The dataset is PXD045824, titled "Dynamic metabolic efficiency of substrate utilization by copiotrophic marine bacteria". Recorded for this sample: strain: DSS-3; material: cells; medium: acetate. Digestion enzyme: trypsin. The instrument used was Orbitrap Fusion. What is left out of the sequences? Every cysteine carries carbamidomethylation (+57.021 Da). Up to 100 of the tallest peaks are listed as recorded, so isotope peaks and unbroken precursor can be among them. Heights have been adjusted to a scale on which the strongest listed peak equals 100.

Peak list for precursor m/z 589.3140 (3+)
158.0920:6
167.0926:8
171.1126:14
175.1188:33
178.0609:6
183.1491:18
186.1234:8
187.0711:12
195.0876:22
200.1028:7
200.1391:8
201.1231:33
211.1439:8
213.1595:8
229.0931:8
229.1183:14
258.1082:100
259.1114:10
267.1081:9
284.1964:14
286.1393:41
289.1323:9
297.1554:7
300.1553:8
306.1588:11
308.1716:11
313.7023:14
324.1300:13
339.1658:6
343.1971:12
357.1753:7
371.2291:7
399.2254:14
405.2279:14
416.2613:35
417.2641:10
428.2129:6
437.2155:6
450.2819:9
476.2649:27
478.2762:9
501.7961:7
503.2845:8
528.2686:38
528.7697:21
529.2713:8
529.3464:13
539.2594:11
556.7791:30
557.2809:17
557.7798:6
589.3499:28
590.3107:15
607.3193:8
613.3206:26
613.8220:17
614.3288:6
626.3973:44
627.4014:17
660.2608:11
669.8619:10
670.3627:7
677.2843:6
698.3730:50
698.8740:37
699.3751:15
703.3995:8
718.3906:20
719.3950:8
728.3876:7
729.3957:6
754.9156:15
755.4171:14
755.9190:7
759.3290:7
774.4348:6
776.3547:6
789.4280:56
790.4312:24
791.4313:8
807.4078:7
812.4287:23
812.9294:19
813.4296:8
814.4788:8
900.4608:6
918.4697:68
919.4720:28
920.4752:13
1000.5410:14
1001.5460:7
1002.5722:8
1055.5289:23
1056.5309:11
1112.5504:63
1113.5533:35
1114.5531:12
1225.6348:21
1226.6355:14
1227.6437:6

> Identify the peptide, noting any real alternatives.
AADLGLLGHEAELAVMR, very high

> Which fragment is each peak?
ion	m/z
y1 +R	175.1188
y2 +M	306.1588
y3 +V	405.2279
y4 +A	476.2649
y6 +EL	718.3906
y7 +A	789.4280
y8 +E	918.4697
y9 +H	1055.5289
y9++	528.2686
y10 +G	1112.5504
y10++	556.7791
y11 +L	1225.6348
y11++	613.3206
y12++ +L	669.8619
y13++ +G	698.3730
y14++ +L	754.9156
y15++ +D	812.4287
b3 +AAD	258.1082
b5 +LG	428.2129
y1-NH3	158.0920
y2-NH3	289.1323
y8-H2O	900.4608
int. GH-CO	167.0926
int. LG	171.1126
int. AD	187.0711
int. GH	195.0876
int. DL-CO	201.1231
int. DL	229.1183
int. HE	267.1081
int. LGL	284.1964
int. DLG	286.1393
int. ADL	300.1553
int. LGH	308.1716
int. GHE	324.1300
int. ADLG	357.1753
int. DLGL	399.2254
int. LGHE	437.2155
b3 isotope	259.1114
y9++ isotope	528.7697
y9++ 2nd isotope	529.2713
y10++ isotope	557.2809
y10++ 2nd isotope	557.7798
y11++ isotope	613.8220
y11++ 2nd isotope	614.3288
y12++ isotope	670.3627
y13++ isotope	698.8740
y13++ 2nd isotope	699.3751
y6 isotope	719.3950
y14++ isotope	755.4171
y14++ 2nd isotope	755.9190
y7 isotope	790.4312
y7 2nd isotope	791.4313
y15++ isotope	812.9294
y15++ 2nd isotope	813.4296
y8 isotope	919.4720
y8 2nd isotope	920.4752
y9 isotope	1056.5309
y10 isotope	1113.5533
y10 2nd isotope	1114.5531
y11 isotope	1226.6355
y11 2nd isotope	1227.6437
Apparently also in the isolation window: VGGNYGEVFAQNIGESTPIGLAR, 4+, precursor 588.05. Ions: y4 416.2613, y5 529.3464, y6 626.3973, b7 677.2843, b8 776.3547, y8 814.4788, y10 1000.5410